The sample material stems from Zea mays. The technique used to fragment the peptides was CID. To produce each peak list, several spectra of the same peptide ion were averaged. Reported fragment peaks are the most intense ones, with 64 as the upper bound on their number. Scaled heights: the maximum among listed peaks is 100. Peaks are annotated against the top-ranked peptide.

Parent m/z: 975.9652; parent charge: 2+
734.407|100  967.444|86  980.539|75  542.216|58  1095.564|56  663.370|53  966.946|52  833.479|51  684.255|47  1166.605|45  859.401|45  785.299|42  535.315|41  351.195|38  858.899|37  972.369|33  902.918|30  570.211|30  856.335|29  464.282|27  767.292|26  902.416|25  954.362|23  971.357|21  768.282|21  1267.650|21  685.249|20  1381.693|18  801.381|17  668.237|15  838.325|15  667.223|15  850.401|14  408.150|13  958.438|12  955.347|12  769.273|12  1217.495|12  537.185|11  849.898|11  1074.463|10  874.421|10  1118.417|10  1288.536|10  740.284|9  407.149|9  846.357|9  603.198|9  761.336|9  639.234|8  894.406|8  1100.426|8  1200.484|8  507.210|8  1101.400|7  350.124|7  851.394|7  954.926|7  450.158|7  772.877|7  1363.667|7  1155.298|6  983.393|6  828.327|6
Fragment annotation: [(351.195, "y_3 +GFK"), (464.282, "y_4 +L"), (535.315, "y_5 +A"), (663.370, "y_6 +Q"), (734.407, "y_7 +A"), (833.479, "y_8 +V"), (980.539, "y_9 +F"), (1095.564, "y_10 +D"), (1166.605, "y_11 +A"), (1267.650, "y_12 +T"), (1381.693, "y_13 +N"), (772.877, "y_14²⁺ +Y"), (801.381, "y_15²⁺ +G"), (858.899, "y_16²⁺ +N(+0.98)"), (902.416, "y_17²⁺ +S"), (350.124, "b_3 +FSN(+0.98)"), (407.149, "b_4 +G"), (570.211, "b_5 +Y"), (684.255, "b_6 +N"), (785.299, "b_7 +T"), (856.335, "b_8 +A"), (971.357, "b_9 +D"), (1118.417, "b_10 +F"), (1217.495, "b_11 +V"), (1288.536, "b_12 +A"), (1363.667, "y_13-H2O"), (849.898, "y_16-H2O²⁺"), (850.401, "y_16-NH3²⁺"), (667.223, "b_6-NH3"), (767.292, "b_7-H2O"), (768.282, "b_7-NH3"), (838.325, "b_8-H2O"), (1100.426, "b_10-H2O"), (1101.400, "b_10-NH3"), (1200.484, "b_11-NH3"), (542.216, "a_5"), (828.327, "a_8"), (966.946, "parent-H2O²⁺"), (967.444, "parent-NH3²⁺"), (450.158, "internal N(+0.98)GYN"), (685.249, "b_6 iso1"), (769.273, "b_7-NH3 iso1"), (859.401, "y_16²⁺ iso1"), (902.918, "y_17²⁺ iso1")]
Matches:
1. FSN(+0.98)GYNTADFVAQALGFK (confidence 99%)
Modifications: deamidation on N3
Molecular formula: C90H127N21O28
Calculated mass: 1949.9159 Da
Intensity explained: 85%
Bonds covered: 15 of 17